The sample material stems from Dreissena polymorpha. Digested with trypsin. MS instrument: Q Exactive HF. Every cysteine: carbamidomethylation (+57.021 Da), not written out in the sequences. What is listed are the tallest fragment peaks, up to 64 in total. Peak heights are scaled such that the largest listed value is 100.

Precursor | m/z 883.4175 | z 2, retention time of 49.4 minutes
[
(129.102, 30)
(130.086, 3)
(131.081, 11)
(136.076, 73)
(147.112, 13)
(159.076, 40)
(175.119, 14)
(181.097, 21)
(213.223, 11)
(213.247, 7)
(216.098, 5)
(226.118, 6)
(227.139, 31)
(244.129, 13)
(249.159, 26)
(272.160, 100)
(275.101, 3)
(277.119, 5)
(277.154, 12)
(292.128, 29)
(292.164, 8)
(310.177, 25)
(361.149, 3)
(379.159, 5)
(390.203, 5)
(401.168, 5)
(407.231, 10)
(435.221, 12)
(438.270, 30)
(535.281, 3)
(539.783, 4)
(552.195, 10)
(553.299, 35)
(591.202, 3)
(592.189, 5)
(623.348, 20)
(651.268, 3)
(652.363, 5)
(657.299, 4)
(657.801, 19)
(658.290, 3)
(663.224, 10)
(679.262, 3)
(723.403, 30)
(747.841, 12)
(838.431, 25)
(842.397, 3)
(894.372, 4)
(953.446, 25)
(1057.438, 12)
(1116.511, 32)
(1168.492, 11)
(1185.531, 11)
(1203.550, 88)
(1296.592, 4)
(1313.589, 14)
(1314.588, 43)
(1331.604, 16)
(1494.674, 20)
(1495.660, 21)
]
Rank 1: SALYQSYDDAVDKYK (secure, 99%)
Formula: C79H116N18O28; Calculated monoisotopic mass: 1764.8206 Da; Precursor error: -0.1 ppm; Backbone bonds with an ion: 13 of 14; Neutral mass: 1764.820 Da
Fragment matches: y1-H2O at 129.102 | y1-NH3 at 130.086 | a2 at 131.081 | imm. Y at 136.076 | y1 at 147.112 | b2 at 159.076 | internal QS at 216.098 | internal DK at 244.129 | internal LY-CO at 249.159 | b3 at 272.160 | internal LY at 277.154 | internal YQ at 292.128 | y2-H2O at 292.164 | y2 at 310.177 | internal YQS-H2O at 361.149 | internal YQS at 379.159 | internal DDAV at 401.168 | a4 at 407.231 | b4 at 435.221 | y3 at 438.270 | y4-H2O at 535.281 | y4 at 553.299 | y5 at 652.363 | y11-H2O(2+) at 657.299 | y11-NH3(2+) at 657.801 | y6 at 723.403 | y12(2+) at 747.841 | y7 at 838.431 | y8 at 953.446 | y9 at 1116.511 | y10-H2O at 1185.531 | y10 at 1203.550 | y11-H2O at 1313.589 | y11-NH3 at 1314.588 | y11 at 1331.604 | y12 at 1494.674